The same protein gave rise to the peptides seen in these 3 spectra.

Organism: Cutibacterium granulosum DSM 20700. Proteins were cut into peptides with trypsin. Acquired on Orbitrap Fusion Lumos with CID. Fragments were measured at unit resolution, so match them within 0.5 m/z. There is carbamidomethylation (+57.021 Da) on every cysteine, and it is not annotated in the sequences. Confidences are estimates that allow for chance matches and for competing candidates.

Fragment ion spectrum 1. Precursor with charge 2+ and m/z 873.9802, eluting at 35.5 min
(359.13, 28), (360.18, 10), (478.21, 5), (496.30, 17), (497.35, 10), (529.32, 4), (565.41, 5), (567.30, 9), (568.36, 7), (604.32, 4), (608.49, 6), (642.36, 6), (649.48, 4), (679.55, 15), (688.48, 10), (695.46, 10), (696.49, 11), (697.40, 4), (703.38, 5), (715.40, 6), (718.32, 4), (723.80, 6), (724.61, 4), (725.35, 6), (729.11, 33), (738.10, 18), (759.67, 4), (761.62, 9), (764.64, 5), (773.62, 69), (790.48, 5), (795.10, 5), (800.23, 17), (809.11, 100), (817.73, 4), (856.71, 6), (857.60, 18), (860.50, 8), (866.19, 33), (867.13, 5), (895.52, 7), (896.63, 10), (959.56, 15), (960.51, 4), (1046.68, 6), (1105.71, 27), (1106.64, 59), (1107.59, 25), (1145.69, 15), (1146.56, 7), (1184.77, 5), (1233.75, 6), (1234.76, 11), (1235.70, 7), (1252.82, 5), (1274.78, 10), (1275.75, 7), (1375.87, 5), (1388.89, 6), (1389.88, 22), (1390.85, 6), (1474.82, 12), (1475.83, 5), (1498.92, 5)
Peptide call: ILSAEQPLSIQAHPSR (99%)
Identified fragments:
| m/z | ion |
|---|---|
| 359.13 | y3 |
| 360.18 | y3 isotope |
| 478.21 | y4-18 |
| 496.30 | y4 or b5-18 |
| 567.30 | y5 |
| 642.36 | b6 |
| 695.46 | y6 |
| 790.48 | y7-18 |
| 817.73 | y15^2+ |
| 895.52 | y8 |
| 1105.71 | y10 |
| 1234.76 | b12-17 |
| 1235.70 | b12-17 isotope |
| 1388.89 | b13 |

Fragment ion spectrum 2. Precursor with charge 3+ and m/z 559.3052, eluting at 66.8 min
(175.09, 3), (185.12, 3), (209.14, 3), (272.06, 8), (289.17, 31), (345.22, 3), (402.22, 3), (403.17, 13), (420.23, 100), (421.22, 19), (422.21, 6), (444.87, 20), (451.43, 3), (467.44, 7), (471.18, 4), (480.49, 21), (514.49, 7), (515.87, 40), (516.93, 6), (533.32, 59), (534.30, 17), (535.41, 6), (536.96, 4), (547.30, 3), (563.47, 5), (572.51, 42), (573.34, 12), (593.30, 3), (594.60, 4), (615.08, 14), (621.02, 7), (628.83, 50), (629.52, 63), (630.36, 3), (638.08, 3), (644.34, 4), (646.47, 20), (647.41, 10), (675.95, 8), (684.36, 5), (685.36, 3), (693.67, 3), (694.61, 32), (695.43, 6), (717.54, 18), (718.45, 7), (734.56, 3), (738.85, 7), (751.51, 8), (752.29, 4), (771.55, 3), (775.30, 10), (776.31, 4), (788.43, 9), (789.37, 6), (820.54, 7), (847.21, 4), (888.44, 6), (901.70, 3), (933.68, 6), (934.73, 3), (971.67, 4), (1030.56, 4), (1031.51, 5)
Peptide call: AHPGDPSILAALLMNR (99%)
Identified fragments:
| m/z | ion |
|---|---|
| 175.09 | y1 |
| 209.14 | b2 |
| 289.17 | y2 |
| 345.22 | b4-18 |
| 402.22 | y3-18 |
| 403.17 | y3-17 |
| 420.23 | y3 |
| 421.22 | y3 isotope |
| 444.87 | b9^2+ |
| 451.43 | y8^2+ |
| 480.49 | b10^2+ |
| 515.87 | b11^2+ |
| 533.32 | y4 |
| 534.30 | y4 isotope |
| 547.30 | a6 |
| 572.51 | b12^2+ |
| 628.83 | b13^2+ |
| 644.34 | b7-18 |
| 646.47 | y5 |
| 647.41 | y5 isotope |
| 694.61 | b14^2+ |
| 717.54 | y6 |
| 718.45 | y6 isotope |
| 734.56 | y14^2+ |
| 751.51 | b15^2+ |
| 775.30 | b8 |
| 776.31 | b8 isotope |
| 788.43 | y7 |
| 888.44 | b9 |
| 901.70 | y8 |
| 1030.56 | b11 |

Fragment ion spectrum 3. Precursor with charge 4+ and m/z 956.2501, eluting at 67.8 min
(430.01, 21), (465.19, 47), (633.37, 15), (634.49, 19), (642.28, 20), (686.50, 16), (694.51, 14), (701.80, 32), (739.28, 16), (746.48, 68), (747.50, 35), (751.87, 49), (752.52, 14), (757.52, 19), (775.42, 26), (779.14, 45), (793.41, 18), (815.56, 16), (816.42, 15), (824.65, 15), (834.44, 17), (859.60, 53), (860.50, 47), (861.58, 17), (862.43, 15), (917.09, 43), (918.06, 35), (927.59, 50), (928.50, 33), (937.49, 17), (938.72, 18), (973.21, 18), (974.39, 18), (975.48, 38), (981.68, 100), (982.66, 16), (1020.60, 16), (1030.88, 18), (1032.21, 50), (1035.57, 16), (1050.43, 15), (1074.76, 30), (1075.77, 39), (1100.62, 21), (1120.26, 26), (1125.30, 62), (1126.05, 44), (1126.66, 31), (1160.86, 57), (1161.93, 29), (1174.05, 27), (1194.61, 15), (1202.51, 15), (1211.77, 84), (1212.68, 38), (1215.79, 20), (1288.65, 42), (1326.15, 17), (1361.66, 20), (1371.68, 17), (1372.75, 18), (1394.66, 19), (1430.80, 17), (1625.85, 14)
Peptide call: HIDVPALLDQADLTATSVEPWRPQQLPGGLQHYR (99%)
Identified fragments:
| m/z | ion |
|---|---|
| 465.19 | b4 |
| 633.37 | b6 |
| 701.80 | b13^2+ |
| 746.48 | b7 |
| 747.50 | b7 isotope |
| 751.87 | b14^2+ |
| 775.42 | y13^2+ |
| 859.60 | b8 |
| 917.09 | y15^2+ |
| 927.59 | y8 |
| 928.50 | y8 isotope |
| 981.68 | y16^2+ |
| 1074.76 | y18^2+ |
| 1120.26 | y30^3+ |
| 1125.30 | y19^2+ |
| 1160.86 | y20^2+ |
| 1288.65 | b12 |

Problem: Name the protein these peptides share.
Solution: mannose-6-phosphate isomerase (H641_03148, U1GKR4).

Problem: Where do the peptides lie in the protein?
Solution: ILSAEQPLSIQAHPSR (94-109), AHPGDPSILAALLMNR (243-258), HIDVPALLDQADLTATSVEPWRPQQLPGGLQHYR (301-334).

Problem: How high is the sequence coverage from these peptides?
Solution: In residues: 66 of 426, or 15%.